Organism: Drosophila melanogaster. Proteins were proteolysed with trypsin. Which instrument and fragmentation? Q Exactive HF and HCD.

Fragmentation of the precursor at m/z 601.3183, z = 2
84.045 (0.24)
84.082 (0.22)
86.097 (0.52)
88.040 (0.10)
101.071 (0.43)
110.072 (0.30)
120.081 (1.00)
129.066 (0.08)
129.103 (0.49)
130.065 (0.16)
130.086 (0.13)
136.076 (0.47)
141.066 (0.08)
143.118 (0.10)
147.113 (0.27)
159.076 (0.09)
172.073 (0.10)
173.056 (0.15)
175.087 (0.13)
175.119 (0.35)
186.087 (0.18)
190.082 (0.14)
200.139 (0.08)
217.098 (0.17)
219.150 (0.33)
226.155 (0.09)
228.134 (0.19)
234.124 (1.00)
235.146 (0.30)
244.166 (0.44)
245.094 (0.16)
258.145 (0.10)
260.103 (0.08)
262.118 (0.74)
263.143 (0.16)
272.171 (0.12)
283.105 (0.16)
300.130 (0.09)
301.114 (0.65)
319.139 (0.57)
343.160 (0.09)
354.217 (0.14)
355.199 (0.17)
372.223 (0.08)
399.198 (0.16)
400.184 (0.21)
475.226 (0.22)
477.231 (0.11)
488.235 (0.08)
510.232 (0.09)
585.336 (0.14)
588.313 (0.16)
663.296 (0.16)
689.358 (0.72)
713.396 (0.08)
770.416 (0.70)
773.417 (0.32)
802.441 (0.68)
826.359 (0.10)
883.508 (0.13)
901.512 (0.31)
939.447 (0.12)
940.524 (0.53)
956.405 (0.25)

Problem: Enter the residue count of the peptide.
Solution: Length: 11 residues.

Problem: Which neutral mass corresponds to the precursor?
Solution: From (m/z − 1.00728) × 2 we get 1200.622 Da.

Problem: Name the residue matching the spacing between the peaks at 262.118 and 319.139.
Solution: The interval measures 57.021 and matches glycine (G), residue mass 57.021.

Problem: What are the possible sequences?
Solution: {"NFGIGQNVQPK": "high, 99%"}

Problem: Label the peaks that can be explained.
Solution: imm(Q-NH3) 84.045, imm(K-NH3) 84.082, imm(L/I) 86.097, imm(Q) 101.071, imm(F) 120.081, y1-H2O 129.103, y1-NH3 130.086, y1 147.113, y2-H2O 226.155, internal GIG 228.134, a2 234.124, y2 244.166, b2-NH3 245.094, b2 262.118, internal GQN 300.130, b3 319.139, y3-H2O 354.217, y3-NH3 355.199, y3 372.223, internal GQNV 399.198, y5 585.336, y6 713.396, y7 770.416, y8 883.508, y9 940.524

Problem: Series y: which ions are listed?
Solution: y1, y2, y3, y5, y6, y7, y8 and y9.

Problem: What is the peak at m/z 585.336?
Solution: You are looking at y5 at m/z 585.336, which corresponds to the last 5 residues (NVQPK), charge 1+.

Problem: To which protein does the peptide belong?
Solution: Large ribosomal subunit protein eL8 (RpL7A, P46223), residues 43 to 53.

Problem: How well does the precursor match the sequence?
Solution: From the calculated m/z, 601.3198, an error of -2.6 ppm follows.